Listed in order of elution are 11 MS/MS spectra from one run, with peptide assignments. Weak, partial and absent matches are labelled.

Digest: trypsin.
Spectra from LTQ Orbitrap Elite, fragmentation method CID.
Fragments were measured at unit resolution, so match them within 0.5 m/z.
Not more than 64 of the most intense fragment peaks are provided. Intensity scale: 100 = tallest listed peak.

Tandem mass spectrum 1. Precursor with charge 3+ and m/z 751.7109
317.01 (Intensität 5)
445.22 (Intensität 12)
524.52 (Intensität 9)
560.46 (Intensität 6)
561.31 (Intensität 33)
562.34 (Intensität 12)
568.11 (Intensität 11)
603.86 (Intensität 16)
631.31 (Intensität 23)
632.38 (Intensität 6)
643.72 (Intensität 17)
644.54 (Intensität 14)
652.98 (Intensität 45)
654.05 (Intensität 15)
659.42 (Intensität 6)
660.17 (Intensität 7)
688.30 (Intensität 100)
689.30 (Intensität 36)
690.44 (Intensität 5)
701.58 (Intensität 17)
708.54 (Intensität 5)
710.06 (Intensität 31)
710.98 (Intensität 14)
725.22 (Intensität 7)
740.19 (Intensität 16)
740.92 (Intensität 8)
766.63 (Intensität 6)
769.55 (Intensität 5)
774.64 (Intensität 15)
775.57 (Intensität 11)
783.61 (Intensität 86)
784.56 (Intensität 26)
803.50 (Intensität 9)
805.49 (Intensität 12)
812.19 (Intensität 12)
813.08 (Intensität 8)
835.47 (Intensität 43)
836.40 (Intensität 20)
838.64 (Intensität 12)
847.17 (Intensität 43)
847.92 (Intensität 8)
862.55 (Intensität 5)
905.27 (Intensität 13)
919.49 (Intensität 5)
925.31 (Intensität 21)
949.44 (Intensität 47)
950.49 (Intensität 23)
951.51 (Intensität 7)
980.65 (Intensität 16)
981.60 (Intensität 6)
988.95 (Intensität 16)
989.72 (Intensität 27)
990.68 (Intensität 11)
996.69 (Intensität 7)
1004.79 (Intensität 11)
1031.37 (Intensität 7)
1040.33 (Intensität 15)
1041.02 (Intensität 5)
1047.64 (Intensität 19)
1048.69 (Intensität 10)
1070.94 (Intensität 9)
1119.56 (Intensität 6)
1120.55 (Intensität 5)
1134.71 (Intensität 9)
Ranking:
1. IYQRPFGGQSK(+42.01)NFGGEQAAR [secure, 99%]
Molecular formula: C99H149N31O30
Error: +1.0 ppm
Fragment ions: 445.22 is y4 | 631.31 is y6 | 688.30 is y7 | 835.47 is y8 | 949.44 is y9 | 1119.56 is y10 | 560.46 is y10 2+ | 847.17 is y16 2+ | 925.31 is y17 2+ | 988.95 is y18 2+ | 1070.94 is y19 2+ | 561.31 is b4 | 805.49 is b6 | 862.55 is b7 | 919.49 is b8 | 1047.64 is b9 | 524.52 is b9 2+ | 1134.71 is b10 | 568.11 is b10 2+ | 652.98 is b11 2+ | 710.06 is b12 2+ | 783.61 is b13 2+ | 812.19 is b14 2+ | 905.27 is b16 2+ | 1004.79 is b18 2+ | 1040.33 is b19 2+ | 603.86 is y11 2+ or b16 3+ | 562.34 is b4 isotope | 632.38 is y6 isotope | 689.30 is y7 isotope | 836.40 is y8 isotope | 950.49 is y9 isotope | 1048.69 is b9 isotope | 1120.55 is y10 isotope

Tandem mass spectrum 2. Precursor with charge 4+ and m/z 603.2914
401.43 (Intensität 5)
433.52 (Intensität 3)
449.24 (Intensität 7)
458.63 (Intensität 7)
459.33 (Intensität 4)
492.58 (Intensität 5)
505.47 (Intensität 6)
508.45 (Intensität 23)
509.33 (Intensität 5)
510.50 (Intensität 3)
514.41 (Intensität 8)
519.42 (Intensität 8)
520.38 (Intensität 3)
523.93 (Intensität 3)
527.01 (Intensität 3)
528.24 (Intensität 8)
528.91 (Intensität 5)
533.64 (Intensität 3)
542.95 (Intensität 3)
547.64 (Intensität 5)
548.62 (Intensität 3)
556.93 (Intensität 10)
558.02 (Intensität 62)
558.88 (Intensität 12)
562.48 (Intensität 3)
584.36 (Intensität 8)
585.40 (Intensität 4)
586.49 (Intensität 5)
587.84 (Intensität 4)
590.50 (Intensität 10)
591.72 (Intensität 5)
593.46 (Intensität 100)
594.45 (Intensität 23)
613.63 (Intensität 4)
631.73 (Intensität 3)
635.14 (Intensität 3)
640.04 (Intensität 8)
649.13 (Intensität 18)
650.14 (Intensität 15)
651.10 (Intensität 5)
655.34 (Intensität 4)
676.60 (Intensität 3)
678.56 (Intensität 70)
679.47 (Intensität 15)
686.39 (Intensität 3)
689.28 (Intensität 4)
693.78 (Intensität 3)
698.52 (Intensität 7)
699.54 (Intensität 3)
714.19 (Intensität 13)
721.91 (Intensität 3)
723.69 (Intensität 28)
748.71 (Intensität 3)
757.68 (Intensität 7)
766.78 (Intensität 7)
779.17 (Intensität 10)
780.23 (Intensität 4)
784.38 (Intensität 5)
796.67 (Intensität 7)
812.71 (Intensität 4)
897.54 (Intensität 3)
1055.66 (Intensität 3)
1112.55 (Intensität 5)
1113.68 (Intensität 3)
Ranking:
1. LEYRGYDSAGLAVVDAEGHMTR [secure, 99%]
Molecular formula: C103H160N30O35S
Error: -0.8 ppm
Fragment ions: 508.45 is y9 2+ | 558.02 is y10 2+ | 593.46 is y11 2+ | 678.56 is y13 2+ | 714.19 is y14 2+ | 723.69 is y20 3+ | 897.54 is b7 | 528.24 is b9 2+ | 1112.55 is b10 | 556.93 is b10 2+ | 649.13 is b12 2+ | 698.52 is b13 2+ | 640.04 is b12-H2O 2+ | 584.36 is y5-NH3 or y11-H2O 2+ | 1113.68 is b10 isotope

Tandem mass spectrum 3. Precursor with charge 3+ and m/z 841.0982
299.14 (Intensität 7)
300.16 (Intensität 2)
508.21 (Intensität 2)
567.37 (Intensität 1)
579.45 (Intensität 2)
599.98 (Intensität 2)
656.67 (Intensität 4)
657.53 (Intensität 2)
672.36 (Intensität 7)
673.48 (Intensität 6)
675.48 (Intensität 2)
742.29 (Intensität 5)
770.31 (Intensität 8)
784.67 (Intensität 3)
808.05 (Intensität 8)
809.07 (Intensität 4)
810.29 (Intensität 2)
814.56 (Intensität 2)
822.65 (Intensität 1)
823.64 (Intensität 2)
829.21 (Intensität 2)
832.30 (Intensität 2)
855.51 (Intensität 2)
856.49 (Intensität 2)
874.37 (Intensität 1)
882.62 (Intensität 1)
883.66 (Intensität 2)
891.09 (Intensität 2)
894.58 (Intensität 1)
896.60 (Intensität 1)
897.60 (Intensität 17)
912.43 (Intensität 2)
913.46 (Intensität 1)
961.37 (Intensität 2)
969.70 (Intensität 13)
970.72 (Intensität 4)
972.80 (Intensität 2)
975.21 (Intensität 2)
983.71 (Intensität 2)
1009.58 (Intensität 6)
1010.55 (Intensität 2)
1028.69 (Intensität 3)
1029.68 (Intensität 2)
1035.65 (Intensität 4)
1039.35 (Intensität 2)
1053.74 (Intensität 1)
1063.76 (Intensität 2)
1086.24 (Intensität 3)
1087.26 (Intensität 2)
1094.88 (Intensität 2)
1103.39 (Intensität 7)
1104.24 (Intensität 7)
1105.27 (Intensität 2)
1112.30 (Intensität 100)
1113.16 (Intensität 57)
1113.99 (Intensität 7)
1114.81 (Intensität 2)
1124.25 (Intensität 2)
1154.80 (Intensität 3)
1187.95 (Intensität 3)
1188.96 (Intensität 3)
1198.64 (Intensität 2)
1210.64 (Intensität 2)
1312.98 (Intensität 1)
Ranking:
1. K(+42.01)KPGMPNVSNDLSQKLYATMEK [favoured, 65%]
2. KK(+42.01)PGMPNVSNDLSQKLYATMEK [outside chance, 30%]
Positional isomers that this scan does not fully resolve.
Fragment ions, assuming the first: 579.45 is y5 | 742.29 is y6 | 855.51 is y7 | 1198.64 is y10 | 656.67 is y11 2+ | 969.70 is y17 2+ | 1063.76 is y19 2+ | 1112.30 is y20 2+ | 299.14 is b2 | 1210.64 is b11 | 770.31 is b14 2+

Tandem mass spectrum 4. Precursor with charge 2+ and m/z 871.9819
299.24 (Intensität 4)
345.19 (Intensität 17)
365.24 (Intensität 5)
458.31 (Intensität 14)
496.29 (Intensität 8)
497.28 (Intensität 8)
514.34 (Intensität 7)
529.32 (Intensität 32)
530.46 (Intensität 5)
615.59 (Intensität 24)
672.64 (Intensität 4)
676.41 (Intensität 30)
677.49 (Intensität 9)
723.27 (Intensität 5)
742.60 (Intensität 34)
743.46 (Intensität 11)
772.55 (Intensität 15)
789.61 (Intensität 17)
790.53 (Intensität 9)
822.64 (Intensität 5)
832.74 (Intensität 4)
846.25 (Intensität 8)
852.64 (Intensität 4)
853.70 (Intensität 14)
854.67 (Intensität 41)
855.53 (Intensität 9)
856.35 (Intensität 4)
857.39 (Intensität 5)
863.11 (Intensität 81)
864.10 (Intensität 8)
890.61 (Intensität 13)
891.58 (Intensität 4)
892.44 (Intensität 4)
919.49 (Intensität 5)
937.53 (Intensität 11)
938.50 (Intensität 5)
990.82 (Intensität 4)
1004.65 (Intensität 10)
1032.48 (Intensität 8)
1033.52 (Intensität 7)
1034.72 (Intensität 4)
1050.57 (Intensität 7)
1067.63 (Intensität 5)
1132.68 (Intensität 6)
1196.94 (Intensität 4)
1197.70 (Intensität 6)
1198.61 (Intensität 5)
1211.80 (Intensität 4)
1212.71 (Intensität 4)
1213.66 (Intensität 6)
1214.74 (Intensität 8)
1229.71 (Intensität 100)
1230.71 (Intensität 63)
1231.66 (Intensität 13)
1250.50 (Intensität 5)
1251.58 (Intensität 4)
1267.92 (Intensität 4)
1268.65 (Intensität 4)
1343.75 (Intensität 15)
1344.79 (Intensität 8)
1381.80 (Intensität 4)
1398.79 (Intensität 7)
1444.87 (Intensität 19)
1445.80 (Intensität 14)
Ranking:
1. QAVTNPQNTLFAIK(+42.01)R [secure, 99%]
Molecular formula: C77H127N23O23
Error: +1.0 ppm
Fragment ions: 345.19 is y2 | 458.31 is y3 | 529.32 is y4 | 676.41 is y5 | 789.61 is y6 | 890.61 is y7 | 1004.65 is y8 | 1132.68 is y9 | 1229.71 is y10 | 615.59 is y10 2+ | 1343.75 is y11 | 1444.87 is y12 | 299.24 is b3 | 514.34 is b5 | 1067.63 is b10 | 1214.74 is b11 | 1398.79 is b13 | 1211.80 is y10-H2O | 496.29 is b5-H2O | 497.28 is b5-NH3 | 937.53 is b9-NH3 | 1050.57 is b10-NH3 | 1197.70 is b11-NH3 | 1268.65 is b12-NH3 | 1381.80 is b13-NH3 | 772.55 is y13 2+ or y6-NH3 | 863.11 is precursor-H2O 2+ | 530.46 is y4 isotope | 677.49 is y5 isotope | 790.53 is y6 isotope | 891.58 is y7 isotope | 938.50 is b9-NH3 isotope | 1198.61 is b11-NH3 isotope | 1230.71 is y10 isotope | 1344.79 is y11 isotope | 1445.80 is y12 isotope

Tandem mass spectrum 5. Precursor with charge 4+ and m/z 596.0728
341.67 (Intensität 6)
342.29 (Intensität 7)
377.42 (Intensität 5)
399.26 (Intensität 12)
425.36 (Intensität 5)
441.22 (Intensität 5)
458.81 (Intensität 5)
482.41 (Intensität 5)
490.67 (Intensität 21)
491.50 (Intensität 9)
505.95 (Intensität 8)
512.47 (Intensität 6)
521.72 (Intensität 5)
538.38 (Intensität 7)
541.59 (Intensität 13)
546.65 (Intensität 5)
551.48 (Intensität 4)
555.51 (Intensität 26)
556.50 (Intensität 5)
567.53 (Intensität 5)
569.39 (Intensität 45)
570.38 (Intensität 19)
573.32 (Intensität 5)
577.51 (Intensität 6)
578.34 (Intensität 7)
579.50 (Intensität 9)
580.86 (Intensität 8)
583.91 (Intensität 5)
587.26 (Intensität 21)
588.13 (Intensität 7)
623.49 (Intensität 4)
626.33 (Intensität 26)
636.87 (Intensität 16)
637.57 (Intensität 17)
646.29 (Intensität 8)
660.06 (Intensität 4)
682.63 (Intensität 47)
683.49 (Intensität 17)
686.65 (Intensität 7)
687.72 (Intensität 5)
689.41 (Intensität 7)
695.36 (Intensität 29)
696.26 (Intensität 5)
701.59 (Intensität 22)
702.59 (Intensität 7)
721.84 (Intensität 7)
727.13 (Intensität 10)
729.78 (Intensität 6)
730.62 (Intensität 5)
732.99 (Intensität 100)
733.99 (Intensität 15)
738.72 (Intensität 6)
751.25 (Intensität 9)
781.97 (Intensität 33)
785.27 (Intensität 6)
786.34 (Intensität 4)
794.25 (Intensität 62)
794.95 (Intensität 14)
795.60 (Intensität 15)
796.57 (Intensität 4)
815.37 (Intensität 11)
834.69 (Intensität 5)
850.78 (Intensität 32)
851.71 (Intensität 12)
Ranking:
1. GKLFLGHGAEVYEGQIIGIHSR [secure, 99%]
Molecular formula: C108H169N31O30
Error: -1.3 ppm
Fragment ions: 399.26 is y3 | 512.47 is y4 | 569.39 is y5 | 682.63 is y6 | 795.60 is y7 | 751.25 is y13 2+ | 815.37 is y15 2+ | 695.36 is y19 3+ | 732.99 is y20 3+ | 701.59 is b13 2+ | 794.25 is b15 2+ | 850.78 is b16 2+ | 555.51 is b11 2+ or y10 2+ | 636.87 is y11 2+ or b12 2+ | 570.38 is y5 isotope | 683.49 is y6 isotope | 796.57 is y7 isotope

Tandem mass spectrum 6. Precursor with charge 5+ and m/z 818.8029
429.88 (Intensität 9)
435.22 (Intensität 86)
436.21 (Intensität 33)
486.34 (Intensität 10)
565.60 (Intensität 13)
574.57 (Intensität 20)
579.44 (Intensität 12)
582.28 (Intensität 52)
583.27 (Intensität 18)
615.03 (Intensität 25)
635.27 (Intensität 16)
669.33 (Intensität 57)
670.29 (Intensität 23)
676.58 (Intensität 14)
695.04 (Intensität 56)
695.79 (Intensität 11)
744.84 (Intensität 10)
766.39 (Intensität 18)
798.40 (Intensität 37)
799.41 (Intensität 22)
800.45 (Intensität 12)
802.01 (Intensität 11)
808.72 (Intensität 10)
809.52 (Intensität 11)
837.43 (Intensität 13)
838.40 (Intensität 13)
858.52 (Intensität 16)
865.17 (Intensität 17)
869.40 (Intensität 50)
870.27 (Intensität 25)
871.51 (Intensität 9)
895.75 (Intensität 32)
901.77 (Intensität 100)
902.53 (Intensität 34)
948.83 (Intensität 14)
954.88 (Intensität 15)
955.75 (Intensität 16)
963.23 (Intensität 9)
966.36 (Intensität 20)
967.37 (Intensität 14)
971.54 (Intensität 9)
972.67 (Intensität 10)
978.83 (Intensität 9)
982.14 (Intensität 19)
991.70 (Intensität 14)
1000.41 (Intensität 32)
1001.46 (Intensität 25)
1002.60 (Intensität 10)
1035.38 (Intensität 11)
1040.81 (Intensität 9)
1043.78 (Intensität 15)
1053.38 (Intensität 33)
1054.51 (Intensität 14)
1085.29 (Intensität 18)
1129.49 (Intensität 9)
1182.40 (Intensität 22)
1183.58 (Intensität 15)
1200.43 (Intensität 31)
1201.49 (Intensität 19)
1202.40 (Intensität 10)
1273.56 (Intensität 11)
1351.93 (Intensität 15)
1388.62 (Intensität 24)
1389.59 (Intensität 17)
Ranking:
1. KLGYTTGHIWAC(+57.02)PPSEGDDYIFHC(+57.02)HPPDQKIPKPK [probable, 90%]
Molecular formula: C186H273N49O52S2
Error: +2.8 ppm
Fragment ions: 582.28 is y5 | 574.57 is y10 2+ | 865.17 is y14 2+ | 869.40 is y22 3+ | 1351.93 is y23 2+ | 901.77 is y23 3+ | 858.52 is b8 | 429.88 is b8 2+ | 971.54 is b9 | 486.34 is b9 2+ | 579.44 is b10 2+ | 615.03 is b11 2+ | 1388.62 is b12 | 695.04 is b12 2+ | 1043.78 is b19 2+ | 583.27 is y5 isotope | 1389.59 is b12 isotope

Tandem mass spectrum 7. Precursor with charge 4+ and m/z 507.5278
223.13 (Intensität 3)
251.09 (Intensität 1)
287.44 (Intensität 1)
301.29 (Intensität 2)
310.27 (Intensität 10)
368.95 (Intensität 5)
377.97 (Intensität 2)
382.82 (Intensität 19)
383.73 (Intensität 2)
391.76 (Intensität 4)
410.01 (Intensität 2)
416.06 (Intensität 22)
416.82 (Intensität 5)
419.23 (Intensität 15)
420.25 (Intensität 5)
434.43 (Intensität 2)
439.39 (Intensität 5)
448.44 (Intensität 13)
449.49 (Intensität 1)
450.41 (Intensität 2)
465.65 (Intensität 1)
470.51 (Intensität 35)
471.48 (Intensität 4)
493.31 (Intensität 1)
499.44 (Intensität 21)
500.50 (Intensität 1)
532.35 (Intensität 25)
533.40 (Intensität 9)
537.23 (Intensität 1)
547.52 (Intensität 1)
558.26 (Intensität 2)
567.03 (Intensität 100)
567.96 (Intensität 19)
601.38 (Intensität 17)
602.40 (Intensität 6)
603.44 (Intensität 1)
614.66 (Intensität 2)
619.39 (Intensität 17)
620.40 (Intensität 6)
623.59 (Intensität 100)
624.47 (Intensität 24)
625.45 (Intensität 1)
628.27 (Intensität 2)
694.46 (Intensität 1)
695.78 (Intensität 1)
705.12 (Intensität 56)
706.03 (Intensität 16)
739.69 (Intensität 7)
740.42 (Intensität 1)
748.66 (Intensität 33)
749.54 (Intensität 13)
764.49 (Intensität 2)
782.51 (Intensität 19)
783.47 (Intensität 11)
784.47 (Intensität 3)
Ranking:
1. RVYISYLDSVHFFRPK [secure, 99%]
Molecular formula: C97H143N25O23
Error: +1.6 ppm
Fragment ions: 567.03 is y9 2+ | 623.59 is y10 2+ | 705.12 is y11 2+ | 470.51 is y11 3+ | 748.66 is y12 2+ | 499.44 is y12 3+ | 419.23 is b3 | 532.35 is b4 | 619.39 is b5 | 310.27 is b5 2+ | 782.51 is b6 | 391.76 is b6 2+ | 448.44 is b7 2+ | 601.38 is b5-H2O | 764.49 is b6-H2O | 420.25 is b3 isotope | 533.40 is b4 isotope | 620.40 is b5 isotope | 783.47 is b6 isotope

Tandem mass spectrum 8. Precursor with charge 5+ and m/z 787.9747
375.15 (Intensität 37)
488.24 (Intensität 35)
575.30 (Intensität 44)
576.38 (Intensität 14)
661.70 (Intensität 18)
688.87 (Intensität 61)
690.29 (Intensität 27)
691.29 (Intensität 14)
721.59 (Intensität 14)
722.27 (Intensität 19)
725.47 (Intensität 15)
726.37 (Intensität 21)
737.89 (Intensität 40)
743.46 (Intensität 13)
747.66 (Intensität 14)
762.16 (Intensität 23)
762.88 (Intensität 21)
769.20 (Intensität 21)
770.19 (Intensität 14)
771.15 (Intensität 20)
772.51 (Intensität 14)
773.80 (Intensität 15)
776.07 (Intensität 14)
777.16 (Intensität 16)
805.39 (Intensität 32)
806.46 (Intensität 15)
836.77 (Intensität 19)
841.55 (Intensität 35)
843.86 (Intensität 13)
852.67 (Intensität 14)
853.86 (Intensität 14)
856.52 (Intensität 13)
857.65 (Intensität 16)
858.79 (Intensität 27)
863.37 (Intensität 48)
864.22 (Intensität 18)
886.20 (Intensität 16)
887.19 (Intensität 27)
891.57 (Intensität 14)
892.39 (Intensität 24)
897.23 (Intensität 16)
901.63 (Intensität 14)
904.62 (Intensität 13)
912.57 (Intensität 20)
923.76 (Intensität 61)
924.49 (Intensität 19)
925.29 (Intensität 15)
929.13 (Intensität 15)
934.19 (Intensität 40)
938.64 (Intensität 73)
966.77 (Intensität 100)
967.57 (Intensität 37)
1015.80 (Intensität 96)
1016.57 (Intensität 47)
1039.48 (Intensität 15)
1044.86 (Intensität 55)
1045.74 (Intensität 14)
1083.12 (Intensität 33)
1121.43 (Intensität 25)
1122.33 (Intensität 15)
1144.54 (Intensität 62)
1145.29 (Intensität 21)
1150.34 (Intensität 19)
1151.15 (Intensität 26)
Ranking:
1. SVFELTQQHHHDHLIC(+57.02)LDC(+57.02)GKVIEFSDDSIEAR [probable, 90%]
Molecular formula: C169H259N49O56S2
Error: +0.1 ppm
Fragment ions: 375.15 is y3 | 488.24 is y4 | 575.30 is y5 | 690.29 is y6 | 892.39 is y8 | 1039.48 is y9 | 863.37 is y15 2+ | 737.89 is b18 3+ | 923.76 is b23 3+ | 966.77 is b24 3+ | 1015.80 is b25 3+ | 1083.12 is b27 3+ | 805.39 is y7 or b7 | 1044.86 is y26 3+ or b26 3+ | 691.29 is y6 isotope

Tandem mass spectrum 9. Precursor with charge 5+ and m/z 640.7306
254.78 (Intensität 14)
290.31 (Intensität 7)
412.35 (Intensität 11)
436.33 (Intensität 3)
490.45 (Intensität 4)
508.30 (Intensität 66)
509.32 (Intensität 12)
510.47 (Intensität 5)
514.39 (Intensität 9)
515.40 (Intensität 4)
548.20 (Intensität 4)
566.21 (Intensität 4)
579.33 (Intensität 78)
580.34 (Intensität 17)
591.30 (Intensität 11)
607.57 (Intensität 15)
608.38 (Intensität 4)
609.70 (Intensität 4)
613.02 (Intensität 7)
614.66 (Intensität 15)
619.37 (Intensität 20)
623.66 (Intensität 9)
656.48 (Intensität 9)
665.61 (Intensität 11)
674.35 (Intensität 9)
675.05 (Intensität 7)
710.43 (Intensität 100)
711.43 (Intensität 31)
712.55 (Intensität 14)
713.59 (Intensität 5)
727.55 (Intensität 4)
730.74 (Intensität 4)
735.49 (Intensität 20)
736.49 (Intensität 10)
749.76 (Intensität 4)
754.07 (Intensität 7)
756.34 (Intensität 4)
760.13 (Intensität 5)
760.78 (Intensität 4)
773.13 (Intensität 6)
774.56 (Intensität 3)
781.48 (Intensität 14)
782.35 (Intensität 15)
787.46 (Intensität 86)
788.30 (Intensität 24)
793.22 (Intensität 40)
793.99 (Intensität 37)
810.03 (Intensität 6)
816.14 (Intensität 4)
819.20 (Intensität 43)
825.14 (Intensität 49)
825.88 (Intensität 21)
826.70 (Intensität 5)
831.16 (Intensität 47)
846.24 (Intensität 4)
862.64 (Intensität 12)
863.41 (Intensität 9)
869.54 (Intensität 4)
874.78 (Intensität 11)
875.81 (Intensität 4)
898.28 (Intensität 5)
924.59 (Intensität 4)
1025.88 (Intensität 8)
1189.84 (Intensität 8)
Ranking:
1. LLGDDPKEEEKLESHLQNLSTLMAPTYK [probable, 90%]
Molecular formula: C140H227N35O48S
Error: +1.5 ppm
Fragment ions: 508.30 is y4 | 254.78 is y4 2+ | 579.33 is y5 | 290.31 is y5 2+ | 710.43 is y6 | 412.35 is y7 2+ | 924.59 is y8 | 735.49 is y19 3+ | 514.39 is b5 | 793.22 is b21 3+ | 831.16 is b22 3+ | 874.78 is b23 3+ | 509.32 is y4 isotope | 580.34 is y5 isotope | 711.43 is y6 isotope

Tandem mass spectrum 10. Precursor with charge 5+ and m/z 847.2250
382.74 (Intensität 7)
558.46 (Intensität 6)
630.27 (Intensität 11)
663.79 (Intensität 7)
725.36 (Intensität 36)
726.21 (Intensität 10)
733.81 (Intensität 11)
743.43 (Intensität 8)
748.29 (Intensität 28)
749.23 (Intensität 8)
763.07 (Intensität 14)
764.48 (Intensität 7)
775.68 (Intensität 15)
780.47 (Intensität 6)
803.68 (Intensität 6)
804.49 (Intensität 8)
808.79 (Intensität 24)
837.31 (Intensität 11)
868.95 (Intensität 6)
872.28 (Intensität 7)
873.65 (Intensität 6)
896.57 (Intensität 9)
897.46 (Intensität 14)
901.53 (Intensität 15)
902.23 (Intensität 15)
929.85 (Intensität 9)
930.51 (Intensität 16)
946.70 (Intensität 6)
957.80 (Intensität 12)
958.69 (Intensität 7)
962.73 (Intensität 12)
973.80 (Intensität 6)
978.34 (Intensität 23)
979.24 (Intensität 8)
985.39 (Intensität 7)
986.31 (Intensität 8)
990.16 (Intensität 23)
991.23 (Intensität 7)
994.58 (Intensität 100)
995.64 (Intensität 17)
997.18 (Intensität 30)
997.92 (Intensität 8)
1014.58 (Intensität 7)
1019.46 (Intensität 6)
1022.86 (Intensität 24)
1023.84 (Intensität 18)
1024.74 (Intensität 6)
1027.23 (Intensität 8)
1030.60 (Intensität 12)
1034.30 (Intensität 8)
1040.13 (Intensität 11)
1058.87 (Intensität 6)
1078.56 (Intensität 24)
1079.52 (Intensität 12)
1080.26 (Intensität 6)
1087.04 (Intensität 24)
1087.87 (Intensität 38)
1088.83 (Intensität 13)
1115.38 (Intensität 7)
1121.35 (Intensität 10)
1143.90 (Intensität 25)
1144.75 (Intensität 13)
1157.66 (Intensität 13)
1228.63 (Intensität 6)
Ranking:
1. C(+57.02)VEQIIEKDEGPFYTHLGAGPNVAAIREIMEERFGQK [probable, 90%]
Molecular formula: C186H291N51O58S2
Error: +1.3 ppm
Fragment ions: 764.48 is y6 | 382.74 is y6 2+ | 994.58 is y17 2+ | 1022.86 is y18 2+ | 1087.04 is y20 2+ | 1143.90 is y21 2+ | 763.07 is y21 3+ | 808.79 is y22 3+ | 997.18 is y27 3+ | 1040.13 is y28 3+ | 630.27 is b5 | 743.43 is b6 | 872.28 is b7 | 558.46 is b9 2+ | 1030.60 is b17 2+ | 1228.63 is b22 2+ | 725.36 is y20 3+ or b6-H2O | 896.57 is y24 3+ or b15-H2O 2+

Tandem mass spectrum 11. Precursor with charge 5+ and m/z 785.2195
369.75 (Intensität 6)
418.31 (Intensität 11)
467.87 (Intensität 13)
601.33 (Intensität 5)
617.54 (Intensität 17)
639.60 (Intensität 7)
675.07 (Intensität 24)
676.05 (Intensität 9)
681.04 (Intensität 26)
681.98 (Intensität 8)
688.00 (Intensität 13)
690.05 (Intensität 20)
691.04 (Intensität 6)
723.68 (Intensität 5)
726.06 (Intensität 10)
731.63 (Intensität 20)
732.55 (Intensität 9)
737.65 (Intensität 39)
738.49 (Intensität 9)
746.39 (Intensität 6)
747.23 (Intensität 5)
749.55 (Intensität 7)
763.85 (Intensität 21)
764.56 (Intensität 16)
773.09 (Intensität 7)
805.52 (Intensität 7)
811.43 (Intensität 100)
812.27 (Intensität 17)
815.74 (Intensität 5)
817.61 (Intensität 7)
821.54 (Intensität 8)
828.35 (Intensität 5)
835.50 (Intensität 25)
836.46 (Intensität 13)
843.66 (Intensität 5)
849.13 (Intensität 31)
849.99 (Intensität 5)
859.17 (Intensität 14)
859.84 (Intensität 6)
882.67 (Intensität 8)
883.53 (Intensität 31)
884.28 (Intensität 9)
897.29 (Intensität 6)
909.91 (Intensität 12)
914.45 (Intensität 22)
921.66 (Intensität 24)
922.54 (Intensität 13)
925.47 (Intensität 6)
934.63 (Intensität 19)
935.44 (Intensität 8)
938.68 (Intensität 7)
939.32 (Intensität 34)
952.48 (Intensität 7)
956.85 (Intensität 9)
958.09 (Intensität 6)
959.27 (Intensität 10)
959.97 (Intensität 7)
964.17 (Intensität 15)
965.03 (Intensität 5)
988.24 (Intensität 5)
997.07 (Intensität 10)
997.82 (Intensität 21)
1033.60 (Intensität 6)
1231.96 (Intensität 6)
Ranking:
1. VAVTELAHIVDETLAANNLDRSQLDWLVPHQANLR [secure, 99%]
Molecular formula: C172H277N51O54
Error: +2.9 ppm
Fragment ions: 601.33 is y5 | 369.75 is y6 2+ | 835.50 is y7 | 418.31 is y7 2+ | 617.54 is y10 2+ | 675.07 is y11 2+ | 731.63 is y12 2+ | 688.00 is y17 3+ | 726.06 is y18 3+ | 763.85 is y19 3+ | 811.43 is y21 3+ | 849.13 is y22 3+ | 964.17 is y25 3+ | 821.54 is b8 | 1033.60 is b10 | 639.60 is b12 2+ | 690.05 is b13 2+ | 988.24 is b19 2+ | 859.17 is b24 3+ | 737.65 is b14-H2O 2+ | 467.87 is b9 2+ or y8 2+ | 934.63 is y8 or b9 | 997.07 is y26 3+ or b27 3+ | 836.46 is y7 isotope